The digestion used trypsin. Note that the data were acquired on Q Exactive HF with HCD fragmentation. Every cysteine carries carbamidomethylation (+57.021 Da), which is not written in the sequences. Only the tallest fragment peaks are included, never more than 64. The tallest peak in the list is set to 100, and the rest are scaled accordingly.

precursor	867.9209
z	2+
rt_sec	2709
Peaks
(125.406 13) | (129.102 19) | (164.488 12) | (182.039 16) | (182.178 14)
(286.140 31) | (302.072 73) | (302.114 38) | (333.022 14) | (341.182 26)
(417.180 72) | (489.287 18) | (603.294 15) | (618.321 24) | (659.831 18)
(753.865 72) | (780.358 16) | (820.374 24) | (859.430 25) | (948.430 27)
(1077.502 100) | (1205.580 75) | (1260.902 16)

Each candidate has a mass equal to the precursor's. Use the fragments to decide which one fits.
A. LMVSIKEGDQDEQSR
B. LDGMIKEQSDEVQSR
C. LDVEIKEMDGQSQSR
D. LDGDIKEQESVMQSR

B, namely LDGMIKEQSDEVQSR. Matched ions (b and y): 0 for A, 11 for B, 1 for C and 2 for D.

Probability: 99%
What each peak is: b3 (286.140); b4 (417.180); y4 (489.287); y10(2+) (603.294); y5 (618.321); y11(2+) (659.831); y13(2+) (753.865); y7 (820.374); y8 (948.430); y9 (1077.502); y10 (1205.580)